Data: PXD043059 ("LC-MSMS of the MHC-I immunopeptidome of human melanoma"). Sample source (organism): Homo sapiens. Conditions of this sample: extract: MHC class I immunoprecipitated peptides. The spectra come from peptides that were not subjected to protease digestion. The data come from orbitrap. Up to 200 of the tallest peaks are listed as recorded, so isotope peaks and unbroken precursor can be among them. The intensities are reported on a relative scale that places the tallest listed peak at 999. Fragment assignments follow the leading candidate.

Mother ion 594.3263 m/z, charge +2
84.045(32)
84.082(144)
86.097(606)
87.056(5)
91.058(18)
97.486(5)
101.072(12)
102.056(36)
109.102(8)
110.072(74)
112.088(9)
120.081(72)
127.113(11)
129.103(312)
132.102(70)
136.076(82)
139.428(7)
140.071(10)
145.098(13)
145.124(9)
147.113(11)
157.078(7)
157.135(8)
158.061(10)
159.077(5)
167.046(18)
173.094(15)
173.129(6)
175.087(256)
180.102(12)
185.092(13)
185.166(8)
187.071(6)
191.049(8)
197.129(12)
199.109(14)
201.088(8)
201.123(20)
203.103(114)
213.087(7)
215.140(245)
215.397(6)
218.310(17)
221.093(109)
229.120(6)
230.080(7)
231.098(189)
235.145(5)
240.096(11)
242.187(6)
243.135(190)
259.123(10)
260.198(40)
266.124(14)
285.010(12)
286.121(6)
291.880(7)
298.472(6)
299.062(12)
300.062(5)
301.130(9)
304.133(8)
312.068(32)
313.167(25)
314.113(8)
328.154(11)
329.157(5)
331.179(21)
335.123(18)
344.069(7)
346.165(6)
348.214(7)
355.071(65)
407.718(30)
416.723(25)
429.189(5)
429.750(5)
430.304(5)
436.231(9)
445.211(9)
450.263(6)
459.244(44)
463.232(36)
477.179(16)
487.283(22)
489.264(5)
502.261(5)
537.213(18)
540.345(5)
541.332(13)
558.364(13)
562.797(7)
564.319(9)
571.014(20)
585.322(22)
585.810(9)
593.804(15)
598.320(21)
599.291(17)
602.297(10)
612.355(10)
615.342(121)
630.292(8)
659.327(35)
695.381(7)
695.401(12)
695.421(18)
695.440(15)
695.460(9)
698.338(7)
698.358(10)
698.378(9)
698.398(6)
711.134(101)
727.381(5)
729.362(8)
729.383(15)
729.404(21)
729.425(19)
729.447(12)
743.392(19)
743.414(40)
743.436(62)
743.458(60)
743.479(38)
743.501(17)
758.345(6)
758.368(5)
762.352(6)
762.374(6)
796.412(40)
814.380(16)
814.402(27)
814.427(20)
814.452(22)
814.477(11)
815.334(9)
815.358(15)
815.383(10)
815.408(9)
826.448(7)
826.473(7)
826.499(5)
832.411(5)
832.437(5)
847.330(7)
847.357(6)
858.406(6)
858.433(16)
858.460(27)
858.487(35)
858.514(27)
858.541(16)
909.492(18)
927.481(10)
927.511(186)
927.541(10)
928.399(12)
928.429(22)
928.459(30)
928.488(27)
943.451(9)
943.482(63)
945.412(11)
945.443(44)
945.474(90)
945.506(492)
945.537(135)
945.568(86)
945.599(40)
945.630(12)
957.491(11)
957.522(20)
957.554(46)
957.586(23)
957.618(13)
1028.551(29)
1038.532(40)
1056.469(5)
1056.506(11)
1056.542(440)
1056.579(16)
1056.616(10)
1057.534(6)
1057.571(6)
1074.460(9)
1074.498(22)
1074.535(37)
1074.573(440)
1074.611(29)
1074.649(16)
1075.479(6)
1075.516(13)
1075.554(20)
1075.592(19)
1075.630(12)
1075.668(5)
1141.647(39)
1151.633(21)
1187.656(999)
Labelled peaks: 132.102 [y1], 260.198 [y2], 430.304 [y4], 558.364 [y5], 695.421 [y6], 348.214 [y6²⁺], 858.487 [y7], 429.750 [y7²⁺], 957.554 [y8], 231.098 [b2], 630.292 [b5], 758.345 [b6], 928.459 [b8], 1056.542 [b9], 242.187 [y2-H2O], 541.332 [y5-NH3], 213.087 [b2-H2O], 1038.532 [b9-H2O], 203.103 [a2], 602.297 [a5], 1028.551 [a9], 585.322 [precursor-H2O²⁺], 585.810 [precursor-NH3²⁺], 429.189 [int YHQ], 436.231 [int HQGL], 84.045 [imm E-H2O], 84.082 [imm K-NH3], 86.097 [imm L/I], 101.072 [imm Q], 102.056 [imm E], 110.072 [imm H], 136.076 [imm Y]
Suggested sequence: TEVYHQGLKI
Match confidence: 99%
Mass error: +2.9 ppm
Intensity explained: 26%
Bonds covered: 7 of 9
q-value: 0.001
Protein match: Signal transducer and activator of transcription 3 (STAT3, P40763)
Protein positions: 443-452
Taxon: Homo sapiens
Residues whose order the peaks leave open: T1-E2, G7-L8